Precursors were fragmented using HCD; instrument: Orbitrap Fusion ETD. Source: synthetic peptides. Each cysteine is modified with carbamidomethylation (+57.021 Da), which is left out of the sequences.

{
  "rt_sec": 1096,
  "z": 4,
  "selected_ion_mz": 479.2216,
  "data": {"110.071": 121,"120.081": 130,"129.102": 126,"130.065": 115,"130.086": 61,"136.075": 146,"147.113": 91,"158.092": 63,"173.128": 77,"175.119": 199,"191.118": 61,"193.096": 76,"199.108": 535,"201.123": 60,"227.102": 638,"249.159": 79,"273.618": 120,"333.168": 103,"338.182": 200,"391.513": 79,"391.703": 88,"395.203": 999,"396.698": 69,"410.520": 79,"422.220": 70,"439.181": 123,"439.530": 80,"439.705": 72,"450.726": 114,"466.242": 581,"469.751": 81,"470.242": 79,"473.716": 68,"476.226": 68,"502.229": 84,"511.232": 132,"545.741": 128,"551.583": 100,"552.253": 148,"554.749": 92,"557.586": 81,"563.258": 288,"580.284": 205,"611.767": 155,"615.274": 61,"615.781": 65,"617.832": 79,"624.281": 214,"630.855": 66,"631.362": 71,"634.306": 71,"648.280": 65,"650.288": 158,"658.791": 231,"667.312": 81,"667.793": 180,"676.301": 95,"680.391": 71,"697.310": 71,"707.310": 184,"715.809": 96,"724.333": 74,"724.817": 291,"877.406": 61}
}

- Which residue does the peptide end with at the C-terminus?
  The residue is arginine (R).

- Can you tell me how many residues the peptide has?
  18 residues in total.

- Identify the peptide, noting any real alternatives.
  - PEPDARHGWGSGSNAGYR - confident, 99%

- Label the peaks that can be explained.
  110.071: H immonium, 136.075: Y immonium, 158.092: y(1)-NH3, 175.119: y(1), 199.108: a(2), 227.102: b(2), 338.182: y(2), 395.203: y(3), 422.220: int. ARHG, 439.181: b(4), 466.242: y(4), 552.253: b(10)^2, 563.258: y(16)^3, 580.284: y(5), 615.274: b(12)-H2O^2, 615.781: b(12)-H2O^2 13C, 624.281: b(12)^2, 634.306: int. PDARHG, 650.288: y(6)-NH3, 658.791: b(13)-H2O^2, 667.312: y(6), 667.793: b(13)^2, 707.310: y(7)-NH3, 715.809: b(14)-H2O^2, 724.333: y(7), 724.817: b(14)^2